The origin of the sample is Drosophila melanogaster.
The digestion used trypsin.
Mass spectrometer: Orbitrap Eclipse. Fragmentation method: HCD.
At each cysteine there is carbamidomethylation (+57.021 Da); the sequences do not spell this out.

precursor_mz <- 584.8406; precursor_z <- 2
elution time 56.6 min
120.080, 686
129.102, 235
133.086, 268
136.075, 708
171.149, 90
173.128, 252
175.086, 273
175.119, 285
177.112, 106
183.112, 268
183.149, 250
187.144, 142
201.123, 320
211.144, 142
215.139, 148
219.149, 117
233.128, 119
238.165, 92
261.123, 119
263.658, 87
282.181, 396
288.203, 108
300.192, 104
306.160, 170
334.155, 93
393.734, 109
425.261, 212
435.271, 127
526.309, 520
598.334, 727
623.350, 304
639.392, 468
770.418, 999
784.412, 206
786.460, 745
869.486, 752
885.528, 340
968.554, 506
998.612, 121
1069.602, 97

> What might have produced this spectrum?
VTVVFSTIFR
Confidence: confident
Runners-up: none found

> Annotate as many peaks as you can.
175.119 is y1 | 435.271 is y3 | 623.350 is y5 | 770.418 is y6 | 869.486 is y7 | 968.554 is y8 | 1069.602 is y9 | 201.123 is b2 | 300.192 is b3 | 183.112 is b2-H2O | 282.181 is b3-H2O | 173.128 is a2 | 187.144 is int TI-CO | 215.139 is int TI | 120.080 is imm. F

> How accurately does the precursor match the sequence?
theoretical_mz=584.8399; error=+1.2 ppm.